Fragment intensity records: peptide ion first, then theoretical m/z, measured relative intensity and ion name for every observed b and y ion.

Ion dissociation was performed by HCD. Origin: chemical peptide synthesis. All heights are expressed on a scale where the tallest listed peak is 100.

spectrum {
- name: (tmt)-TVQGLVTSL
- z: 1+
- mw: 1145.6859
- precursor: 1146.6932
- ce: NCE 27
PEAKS
331.218(9) [b(1)]
430.286(24) [b(2)]
558.345(33) [b(3)]
615.366(18) [b(4)]
717.414(4) [y(7)]
728.450(70) [b(5)]
816.483(3) [y(8)]
827.519(100) [b(6)]
928.567(57) [b(7)]
1015.599(28) [b(8)]
}

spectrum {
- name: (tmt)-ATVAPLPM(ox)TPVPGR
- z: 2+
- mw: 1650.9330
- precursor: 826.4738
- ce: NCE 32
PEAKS
175.119(10) [y(1)]
232.140(1) [y(2)]
301.207(37) [b(1)]
329.193(22) [y(3)]
402.255(44) [b(2)]
428.262(1) [y(4)]
435.729(3) [y(8)++]
501.323(63) [b(3)]
525.314(30) [y(5)]
572.361(100) [b(4)]
626.362(7) [y(6)]
669.413(8) [b(5)]
782.497(50) [b(6)]
870.450(11) [y(8)]
983.534(1) [y(9)]
1026.586(2) [b(8)]
1080.587(34) [y(10)]
1127.633(4) [b(9)]
1151.624(15) [y(11)]
1250.693(7) [y(12)]
1323.754(4) [b(11)]
1351.740(8) [y(13)]
}

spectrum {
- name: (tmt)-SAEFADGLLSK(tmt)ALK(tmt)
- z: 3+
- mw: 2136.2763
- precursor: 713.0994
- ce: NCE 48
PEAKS
317.202(81) [b(1)]
376.276(77) [y(1)]
388.239(52) [b(2)]
459.331(4) [y(4)++]
489.360(31) [y(2)]
502.847(9) [y(5)++]
517.282(100) [b(3)]
559.389(8) [y(6)++]
560.397(39) [y(3)]
644.442(13) [y(8)++]
664.350(42) [b(4)]
735.387(15) [b(5)]
789.451(5) [b(11)++]
824.969(2) [b(12)++]
850.414(47) [b(6)]
907.436(39) [b(7)]
917.655(3) [y(4)]
1004.687(7) [y(5)]
1020.520(15) [b(8)]
1117.771(3) [y(6)]
1133.604(5) [b(9)]
}

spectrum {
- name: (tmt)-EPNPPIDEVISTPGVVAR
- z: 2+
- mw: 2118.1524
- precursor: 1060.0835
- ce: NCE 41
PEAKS
175.119(22) [y(1)]
246.156(2) [y(2)]
345.224(3) [y(3)]
359.213(100) [b(1)]
456.266(13) [b(2)]
570.308(53) [b(3)]
598.367(33) [y(6)]
667.361(10) [b(4)]
699.415(8) [y(7)]
764.414(11) [b(5)]
775.433(28) [y(15)++]
786.447(26) [y(8)]
877.498(3) [b(6)]
899.531(23) [y(9)]
992.525(7) [b(7)]
998.599(19) [y(10)]
1121.568(7) [b(8)]
1127.642(40) [y(11)]
1220.636(2) [b(9)]
1242.669(17) [y(12)]
1355.753(7) [y(13)]
1452.806(21) [y(14)]
1549.858(19) [y(15)]
1760.954(18) [y(17)]
}

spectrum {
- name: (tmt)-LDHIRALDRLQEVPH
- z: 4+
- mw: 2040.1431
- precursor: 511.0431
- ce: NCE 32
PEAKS
156.077(28) [y(1)]
253.130(23) [y(2)]
298.174(3) [b(3)++]
343.254(1) [b(1)]
352.198(1) [y(3)]
432.766(3) [b(5)++]
439.746(5) [y(7)++]
440.596(3) [b(9)+++]
458.281(43) [b(2)]
478.291(1) [b(10)+++]
481.241(1) [y(4)]
520.977(7) [b(11)+++]
528.630(58) [y(13)+++]
563.991(99) [b(12)+++]
582.340(9) [b(8)++]
595.340(5) [b(3)]
597.014(100) [b(13)+++]
629.365(27) [b(14)+++]
723.912(2) [y(12)++]
}

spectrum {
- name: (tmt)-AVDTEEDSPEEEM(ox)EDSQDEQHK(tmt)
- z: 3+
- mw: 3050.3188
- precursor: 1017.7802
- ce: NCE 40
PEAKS
257.171(12) [y(2)++]
301.207(38) [b(1)]
376.276(79) [y(1)]
385.722(1) [y(4)++]
400.276(28) [b(2)]
443.235(2) [y(5)++]
513.335(70) [y(2)]
515.303(79) [b(3)]
550.780(5) [y(7)++]
608.294(2) [y(8)++]
616.350(28) [b(4)]
641.393(15) [y(3)]
745.393(53) [b(5)]
770.436(23) [y(4)]
874.436(30) [b(6)]
885.463(20) [y(5)]
989.462(100) [b(7)]
1013.521(6) [y(6)]
1076.495(57) [b(8)]
1100.553(16) [y(7)]
1173.547(3) [b(9)]
1215.580(10) [y(8)]
1302.590(8) [b(10)]
1344.623(5) [y(9)]
1431.632(7) [b(11)]
1560.675(3) [b(12)]
}

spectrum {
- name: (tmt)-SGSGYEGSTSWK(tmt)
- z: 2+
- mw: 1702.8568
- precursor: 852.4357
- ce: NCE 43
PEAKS
317.202(52) [b(1)]
374.224(34) [b(2)]
376.276(100) [y(1)]
461.256(43) [b(3)]
518.277(61) [b(4)]
562.355(38) [y(2)]
649.387(32) [y(3)]
681.341(43) [b(5)]
750.435(12) [y(4)]
810.383(36) [b(6)]
837.467(6) [y(5)]
867.405(25) [b(7)]
894.488(19) [y(6)]
954.437(17) [b(8)]
1023.531(6) [y(7)]
1055.484(9) [b(9)]
1142.516(5) [b(10)]
1243.616(3) [y(9)]
1387.669(3) [y(11)]
}

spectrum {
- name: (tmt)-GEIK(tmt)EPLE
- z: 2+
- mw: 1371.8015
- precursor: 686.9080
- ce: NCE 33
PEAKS
261.145(3) [y(2)]
287.192(5) [b(1)]
358.197(12) [y(3)]
416.234(21) [b(2)]
443.792(16) [b(4)++]
487.240(3) [y(4)]
508.313(100) [b(5)++]
529.318(10) [b(3)]
556.839(24) [b(6)++]
613.381(76) [b(7)++]
844.498(9) [y(5)]
886.576(4) [b(4)]
957.582(9) [y(6)]
1015.619(11) [b(5)]
1086.624(2) [y(7)]
}